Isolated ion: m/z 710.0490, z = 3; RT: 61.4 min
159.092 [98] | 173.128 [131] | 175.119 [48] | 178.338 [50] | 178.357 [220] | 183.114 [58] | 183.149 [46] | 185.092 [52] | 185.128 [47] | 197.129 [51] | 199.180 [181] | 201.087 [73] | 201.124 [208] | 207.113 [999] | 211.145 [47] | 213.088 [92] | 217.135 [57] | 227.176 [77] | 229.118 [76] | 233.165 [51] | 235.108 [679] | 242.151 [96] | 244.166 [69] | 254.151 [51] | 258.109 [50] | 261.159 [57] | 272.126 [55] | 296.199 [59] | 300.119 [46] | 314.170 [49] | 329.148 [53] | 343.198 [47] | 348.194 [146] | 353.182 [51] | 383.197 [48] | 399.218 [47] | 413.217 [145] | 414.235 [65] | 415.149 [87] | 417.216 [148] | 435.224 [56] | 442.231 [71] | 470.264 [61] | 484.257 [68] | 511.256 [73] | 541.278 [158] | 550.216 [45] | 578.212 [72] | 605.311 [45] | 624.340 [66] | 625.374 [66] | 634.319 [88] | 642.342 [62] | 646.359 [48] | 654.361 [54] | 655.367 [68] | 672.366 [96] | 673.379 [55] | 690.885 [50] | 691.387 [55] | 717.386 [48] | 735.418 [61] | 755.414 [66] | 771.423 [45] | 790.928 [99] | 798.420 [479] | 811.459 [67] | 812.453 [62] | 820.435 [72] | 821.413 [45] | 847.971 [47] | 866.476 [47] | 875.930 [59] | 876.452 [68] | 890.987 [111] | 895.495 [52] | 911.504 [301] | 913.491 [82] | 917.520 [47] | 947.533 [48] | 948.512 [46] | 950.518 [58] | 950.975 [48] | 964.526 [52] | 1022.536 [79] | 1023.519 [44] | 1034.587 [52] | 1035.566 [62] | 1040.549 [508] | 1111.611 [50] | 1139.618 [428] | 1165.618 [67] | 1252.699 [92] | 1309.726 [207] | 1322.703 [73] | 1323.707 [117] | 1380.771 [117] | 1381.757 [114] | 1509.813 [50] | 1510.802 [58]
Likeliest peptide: SFLSLAEAGLVEISGLGAHEK
Match probability: 99%
Runners-up: none
Modifications: none
Elemental formula: C95H154N24O31
Share of listed intensity explained: 59%
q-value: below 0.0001
Neutral mass: 2127.125 Da
Identified fragments: 173.128 LS-CO internal, 183.114 LS-H2O internal, 201.087 AE internal, 201.124 LS internal, 207.113 y3++, 235.108 b2, 242.151 AGL internal, 258.109 EAG internal, 272.126 AEA internal, 329.148 AEAG internal, 348.194 b3, 413.217 y3, 417.216 b4-H2O, 435.224 b4, 484.257 y4, 541.278 y5, 646.359 y13-H2O++, 654.361 y6, 655.367 y13++, 690.885 y14++, 691.387 y14++ isotope, 755.414 y15++, 790.928 y16++, 798.420 y8, 876.452 b9, 890.987 y18++, 911.504 y9, 947.533 y19++, 1022.536 y10-H2O, 1023.519 y10-NH3, 1040.549 y10, 1139.618 y11, 1252.699 y12, 1309.726 y13, 1380.771 y14, 1509.813 y15

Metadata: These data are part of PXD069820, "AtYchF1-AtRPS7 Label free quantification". Sample origin: Arabidopsis thaliana. Conditions of this sample: material: whole seedlings; time: 11 days old. The protease used was trypsin. Acquisition: HCD on Orbitrap Fusion Lumos.